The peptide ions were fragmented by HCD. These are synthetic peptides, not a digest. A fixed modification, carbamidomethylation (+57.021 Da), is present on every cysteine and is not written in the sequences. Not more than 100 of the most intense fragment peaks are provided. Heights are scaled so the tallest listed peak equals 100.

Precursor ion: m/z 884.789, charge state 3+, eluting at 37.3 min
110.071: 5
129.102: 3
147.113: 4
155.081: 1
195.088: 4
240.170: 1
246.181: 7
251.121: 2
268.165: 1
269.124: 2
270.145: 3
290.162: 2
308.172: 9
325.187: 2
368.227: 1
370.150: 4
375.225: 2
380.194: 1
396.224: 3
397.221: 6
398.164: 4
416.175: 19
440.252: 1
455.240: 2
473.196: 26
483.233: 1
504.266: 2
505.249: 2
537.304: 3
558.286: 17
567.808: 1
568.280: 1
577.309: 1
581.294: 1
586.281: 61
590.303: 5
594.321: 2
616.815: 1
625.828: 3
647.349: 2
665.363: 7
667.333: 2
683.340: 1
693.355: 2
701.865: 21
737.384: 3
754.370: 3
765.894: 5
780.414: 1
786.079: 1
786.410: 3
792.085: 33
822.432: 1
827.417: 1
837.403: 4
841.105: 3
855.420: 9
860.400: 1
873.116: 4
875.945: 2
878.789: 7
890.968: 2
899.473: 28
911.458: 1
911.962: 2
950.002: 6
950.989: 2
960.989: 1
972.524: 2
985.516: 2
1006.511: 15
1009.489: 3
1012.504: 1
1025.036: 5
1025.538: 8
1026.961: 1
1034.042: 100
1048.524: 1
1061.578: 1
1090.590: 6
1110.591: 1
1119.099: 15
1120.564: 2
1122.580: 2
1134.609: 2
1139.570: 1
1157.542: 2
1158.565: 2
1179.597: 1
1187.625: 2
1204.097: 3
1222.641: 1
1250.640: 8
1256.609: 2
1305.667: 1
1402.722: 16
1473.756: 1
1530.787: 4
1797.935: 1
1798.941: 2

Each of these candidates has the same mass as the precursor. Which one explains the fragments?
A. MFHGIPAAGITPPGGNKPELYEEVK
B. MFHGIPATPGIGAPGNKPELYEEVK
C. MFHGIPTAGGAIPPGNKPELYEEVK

Final answer: B, MFHGIPATPGIGAPGNKPELYEEVK. The counts of b and y ions that match are 24 for A, 40 for B and 29 for C.

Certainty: very high, 99%
Peak identities:
* 1034.042 = y20++
* 586.281 = b5
* 792.085 = y23+++
* 899.473 = y17++
* 473.196 = b4
* 701.865 = y12++
* 416.175 = b3
* 558.286 = a5
* 1402.722 = y12
* 1119.099 = y22++
* 1006.511 = y8
* 308.172 = int(HGI)
* 855.420 = b8
* 1250.640 = b13
* 1025.538 = y20-NH3++
* 246.181 = y2
* 878.789 = p-H2O+++
* 1090.590 = y21++
* 950.002 = y18++
* 397.221 = int(PGNK)
* 110.071 = imm(H)
* 590.303 = b12++
* 1025.036 = y20-H2O++
* 765.894 = y14++
* 1530.787 = y14
* 195.088 = int(HG)
* 398.164 = b3-H2O
* 147.113 = y1
* 837.403 = b8-H2O
* 396.224 = int(PGIGA)
* 737.384 = y13++
* 270.145 = int(PAT)
* 537.304 = int(PATPGI)
* 625.828 = b13++
* 129.102 = y1-H2O
* 754.370 = b7
* 841.105 = y24+++
* 1204.097 = b23++
* 1009.489 = b10
* 251.121 = a2
* 504.266 = y4
* 375.225 = y3
* 325.187 = int(PGIG)
* 1187.625 = y23++
* 985.516 = y19++
* 1798.941 = y17 M+1
* 1122.580 = b11
* 269.124 = int(PGN)
* 455.240 = int(FHGI)
* 667.333 = y5
* 505.249 = b10++
* 693.355 = y12-NH3++
* 890.968 = y17-NH3++
* 1134.609 = y9
* 616.815 = b13-H2O++
* 1797.935 = y17
* 683.340 = b6
* 1305.667 = y11
* 155.081 = int(PG)
* 780.414 = y6
* 1473.756 = y13
* 567.808 = y9++
* 581.294 = b12-H2O++
* 1110.591 = y22-NH3++
* 1222.641 = a13
* 1139.570 = b22++
* 822.432 = y15++
* 1179.597 = b12
* 268.165 = int(GIP)